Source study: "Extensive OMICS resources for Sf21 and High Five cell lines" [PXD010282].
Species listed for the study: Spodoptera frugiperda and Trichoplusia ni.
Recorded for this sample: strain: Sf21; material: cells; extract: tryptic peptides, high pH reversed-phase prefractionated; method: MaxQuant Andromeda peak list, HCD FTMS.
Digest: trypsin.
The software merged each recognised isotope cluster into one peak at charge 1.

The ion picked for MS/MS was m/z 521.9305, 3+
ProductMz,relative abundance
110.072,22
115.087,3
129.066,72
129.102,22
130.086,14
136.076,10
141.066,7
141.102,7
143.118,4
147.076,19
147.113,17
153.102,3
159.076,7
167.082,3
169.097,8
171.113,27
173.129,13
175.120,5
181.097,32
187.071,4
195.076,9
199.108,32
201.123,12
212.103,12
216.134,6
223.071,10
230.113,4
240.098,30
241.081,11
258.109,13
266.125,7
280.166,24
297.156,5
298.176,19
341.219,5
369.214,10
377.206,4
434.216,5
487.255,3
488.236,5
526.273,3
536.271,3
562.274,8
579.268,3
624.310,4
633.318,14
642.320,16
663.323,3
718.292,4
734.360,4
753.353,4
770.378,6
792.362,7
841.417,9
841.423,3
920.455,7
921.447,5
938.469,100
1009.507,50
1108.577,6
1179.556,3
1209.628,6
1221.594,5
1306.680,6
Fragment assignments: 147.113 [y1]; 377.206 [y3]; 642.320 [y5]; 770.378 [y6]; 841.417 [y7]; 938.469 [y8]; 1009.507 [y9]; 1108.577 [y10]; 1209.628 [y11]; 1306.680 [y12]; 258.109 [b2]; 129.102 [y1-H2O]; 130.086 [y1-NH3]; 487.255 [y4-H2O]; 488.236 [y4-NH3]; 624.310 [y5-H2O]; 753.353 [y6-NH3]; 920.455 [y8-H2O]; 921.447 [y8-NH3]; 240.098 [b2-H2O]; 241.081 [b2-NH3]; 230.113 [a2]; 141.102 [int(AP-CO)]; 143.118 [int(VA-CO)]; 169.097 [int(AP)]; 171.113 [int(VA)]; 173.129 [int(TV-CO)]; 181.097 [int(PT-H2O)]; 199.108 [int(PT)]; 201.123 [int(TV)]; 266.125 [int(QH)]; 280.166 [int(PTV-H2O)]; 297.156 [int(PAQ)]; 298.176 [int(PTV)]; 369.214 [int(PTVA)]; 434.216 [int(PAQH)]; 562.274 [int(PAQHQ)]; 663.323 [int(PAQHQT)]; 110.072 [imm(H)]
Best hit: EQPTVAPAQHQTEK
Probability: 0.99
Competing matches: n/a
Formula: C66H106N20O24
Explained intensity: 72%
Cleavages seen: 10 of 13
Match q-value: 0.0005